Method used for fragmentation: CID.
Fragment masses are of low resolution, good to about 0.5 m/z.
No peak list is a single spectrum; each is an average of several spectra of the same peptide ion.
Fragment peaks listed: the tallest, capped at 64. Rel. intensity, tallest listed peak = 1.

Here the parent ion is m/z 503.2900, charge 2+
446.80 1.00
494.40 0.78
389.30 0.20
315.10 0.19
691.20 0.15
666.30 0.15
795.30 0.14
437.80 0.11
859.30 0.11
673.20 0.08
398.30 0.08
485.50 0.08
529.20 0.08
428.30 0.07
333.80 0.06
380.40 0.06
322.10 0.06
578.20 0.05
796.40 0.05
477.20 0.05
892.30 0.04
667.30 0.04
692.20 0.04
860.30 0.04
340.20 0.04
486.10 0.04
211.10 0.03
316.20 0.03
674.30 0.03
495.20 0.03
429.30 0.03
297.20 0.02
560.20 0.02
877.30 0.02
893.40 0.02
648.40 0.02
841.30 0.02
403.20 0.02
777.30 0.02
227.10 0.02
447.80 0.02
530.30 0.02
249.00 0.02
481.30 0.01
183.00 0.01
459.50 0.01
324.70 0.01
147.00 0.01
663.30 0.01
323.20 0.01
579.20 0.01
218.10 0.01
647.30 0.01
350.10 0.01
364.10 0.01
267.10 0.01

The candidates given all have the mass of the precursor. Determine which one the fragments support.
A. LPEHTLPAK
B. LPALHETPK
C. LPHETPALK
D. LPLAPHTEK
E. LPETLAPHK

The answer is A.

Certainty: 99%
Peak identities:
* 147.00 = y1
* 211.10 = b2
* 218.10 = y2
* 315.10 = y3
* 322.10 = b3-H2O
* 333.80 = y6++
* 340.20 = b3
* 389.30 = y7-H2O++
* 398.30 = y7++
* 428.30 = y4
* 429.30 = y4 isotope
* 437.80 = y8-H2O++
* 446.80 = y8++
* 477.20 = b4
* 494.40 = precursor-H2O++
* 529.20 = y5
* 530.30 = y5 isotope
* 560.20 = b5-H2O
* 578.20 = b5
* 579.20 = b5 isotope
* 648.40 = y6-H2O
* 666.30 = y6
* 667.30 = y6 isotope
* 673.20 = b6-H2O
* 691.20 = b6
* 692.20 = b6 isotope
* 795.30 = y7
* 796.40 = y7 isotope
* 841.30 = b8-H2O
* 859.30 = b8
* 860.30 = b8 isotope
* 892.30 = y8
* 893.40 = y8 isotope